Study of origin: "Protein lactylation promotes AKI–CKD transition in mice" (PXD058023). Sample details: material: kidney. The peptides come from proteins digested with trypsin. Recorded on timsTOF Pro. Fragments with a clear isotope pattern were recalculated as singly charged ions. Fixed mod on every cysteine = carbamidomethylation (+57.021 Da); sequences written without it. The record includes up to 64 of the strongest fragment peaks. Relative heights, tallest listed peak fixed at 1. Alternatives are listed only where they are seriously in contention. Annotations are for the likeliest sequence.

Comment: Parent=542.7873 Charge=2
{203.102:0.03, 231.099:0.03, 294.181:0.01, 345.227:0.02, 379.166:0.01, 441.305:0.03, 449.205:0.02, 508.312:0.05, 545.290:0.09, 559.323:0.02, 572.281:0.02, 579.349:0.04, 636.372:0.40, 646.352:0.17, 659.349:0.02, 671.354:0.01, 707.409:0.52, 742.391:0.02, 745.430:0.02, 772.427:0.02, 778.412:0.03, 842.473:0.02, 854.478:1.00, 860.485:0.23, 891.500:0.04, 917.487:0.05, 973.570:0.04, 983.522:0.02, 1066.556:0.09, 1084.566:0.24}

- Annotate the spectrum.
    294.181 y2 +FK
  508.312 y3 +K(hib)
  579.349 y4 +A
  636.372 y5 +G
  707.409 y6 +A
  854.478 y7 +F
  983.522 y8 +E
  231.099 b2 +TE
  449.205 b4 +FA
  203.102 a2
  1084.566 parent

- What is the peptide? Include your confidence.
  TEFAGAK(hib)FK - 0.90

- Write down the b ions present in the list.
  b2 and b4.

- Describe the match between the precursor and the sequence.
  Calculated m/z: 542.7873; error: 0.0 ppm.

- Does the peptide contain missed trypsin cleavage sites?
  None present.

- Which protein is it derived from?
  Mitochondrial import inner membrane translocase subunit TIM44 (Timm44, O35857), residues 211 to 219.